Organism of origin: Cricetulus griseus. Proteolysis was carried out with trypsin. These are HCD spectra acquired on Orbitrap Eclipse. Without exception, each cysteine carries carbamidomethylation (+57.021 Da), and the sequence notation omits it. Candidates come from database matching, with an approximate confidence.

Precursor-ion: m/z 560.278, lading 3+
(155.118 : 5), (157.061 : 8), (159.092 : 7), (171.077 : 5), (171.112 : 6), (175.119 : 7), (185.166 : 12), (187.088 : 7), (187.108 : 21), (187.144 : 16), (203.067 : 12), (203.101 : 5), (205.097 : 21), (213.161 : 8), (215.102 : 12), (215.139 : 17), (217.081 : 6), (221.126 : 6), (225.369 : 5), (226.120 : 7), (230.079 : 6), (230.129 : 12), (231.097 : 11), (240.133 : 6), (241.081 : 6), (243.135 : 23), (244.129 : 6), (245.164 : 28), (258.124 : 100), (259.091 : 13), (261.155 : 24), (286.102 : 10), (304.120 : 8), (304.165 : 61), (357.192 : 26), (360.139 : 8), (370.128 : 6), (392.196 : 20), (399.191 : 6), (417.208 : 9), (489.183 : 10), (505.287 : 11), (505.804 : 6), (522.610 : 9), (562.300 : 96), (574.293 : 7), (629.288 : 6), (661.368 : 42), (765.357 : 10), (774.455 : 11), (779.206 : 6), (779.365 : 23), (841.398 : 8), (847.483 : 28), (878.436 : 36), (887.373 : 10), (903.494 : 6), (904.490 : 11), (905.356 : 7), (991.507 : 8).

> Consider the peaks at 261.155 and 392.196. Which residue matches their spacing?
Delta = 131.041; match: methionine (M) (residue mass 131.040).

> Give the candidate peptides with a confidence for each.
SDTITEEELVGLMNK
Probability correct: 99%

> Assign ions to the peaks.
562.30,y5
661.37,y6
261.16,y2
392.20,y3
203.07,b2
505.29,y4
774.46,y7
887.37,b8-H2O
286.10,b3-H2O
489.18,internal-TEEE
304.12,b3
360.14,internal-TEE
905.36,b8
903.49,y8
244.13,y2-NH3
399.19,b4-H2O
629.29,b6-H2O